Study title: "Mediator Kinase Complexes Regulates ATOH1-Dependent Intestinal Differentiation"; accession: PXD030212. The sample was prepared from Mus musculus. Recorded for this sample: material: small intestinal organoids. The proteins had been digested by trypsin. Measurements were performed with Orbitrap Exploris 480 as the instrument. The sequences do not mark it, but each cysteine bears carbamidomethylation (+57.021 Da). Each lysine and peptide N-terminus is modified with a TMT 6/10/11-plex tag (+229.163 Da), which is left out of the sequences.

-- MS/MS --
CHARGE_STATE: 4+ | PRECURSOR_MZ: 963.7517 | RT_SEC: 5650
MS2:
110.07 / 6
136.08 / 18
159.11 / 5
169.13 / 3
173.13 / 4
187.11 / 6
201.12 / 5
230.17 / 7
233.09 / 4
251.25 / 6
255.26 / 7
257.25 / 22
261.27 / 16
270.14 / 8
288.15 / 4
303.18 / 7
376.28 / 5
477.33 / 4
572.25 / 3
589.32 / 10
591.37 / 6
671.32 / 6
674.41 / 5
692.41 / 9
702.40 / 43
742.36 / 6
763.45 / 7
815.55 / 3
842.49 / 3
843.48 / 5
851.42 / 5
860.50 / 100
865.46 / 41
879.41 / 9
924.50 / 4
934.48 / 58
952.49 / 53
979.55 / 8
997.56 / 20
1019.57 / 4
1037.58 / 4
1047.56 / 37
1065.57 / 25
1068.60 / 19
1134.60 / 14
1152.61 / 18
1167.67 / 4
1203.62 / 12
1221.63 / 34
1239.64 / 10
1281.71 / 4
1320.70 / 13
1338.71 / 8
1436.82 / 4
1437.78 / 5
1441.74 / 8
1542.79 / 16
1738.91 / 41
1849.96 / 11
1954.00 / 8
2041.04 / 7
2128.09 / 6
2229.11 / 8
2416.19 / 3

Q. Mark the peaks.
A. 376.28 is y1, 477.33 is y2, 591.37 is y3, 692.41 is y4, 763.45 is y5, 860.50 is y6, 997.56 is y7, 1068.60 is y8, 1167.67 is y9, 1281.71 is y10, 1441.74 is y11, 1542.79 is y12, 1738.91 is y14, 1954.00 is y16, 2041.04 is y17, 2229.11 is y19, 589.32 is b4, 702.40 is b5, 865.46 is b6, 952.49 is b7, 1065.57 is b8, 1152.61 is b9, 1239.64 is b10, 1338.71 is b11, 1437.78 is b12, 674.41 is y4-H2O, 842.49 is y6-H2O, 843.48 is y6-NH3, 979.55 is y7-H2O, 934.48 is b7-H2O, 1047.56 is b8-H2O, 1134.60 is b9-H2O, 1221.63 is b10-H2O, 1320.70 is b11-H2O, 924.50 is a7, 1037.58 is a8, 159.11 is int(SV-CO), 173.13 is int(SL-CO), 187.11 is int(SV), 201.12 is int(SL), 270.14 is int(PAT), 288.15 is int(SLS), 572.25 is int(PVTCN), 671.32 is int(PVTCNV), 110.07 is imm H, 136.08 is imm Y, 230.17 is whole tag

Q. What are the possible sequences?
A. QSSGLYSLSSVVSVTSSSQPVTCNVAHPATNTK
Estimated probability: 99%

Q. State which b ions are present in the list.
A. b4, b5, b6, b7, b8, b9, b10, b11 and b12.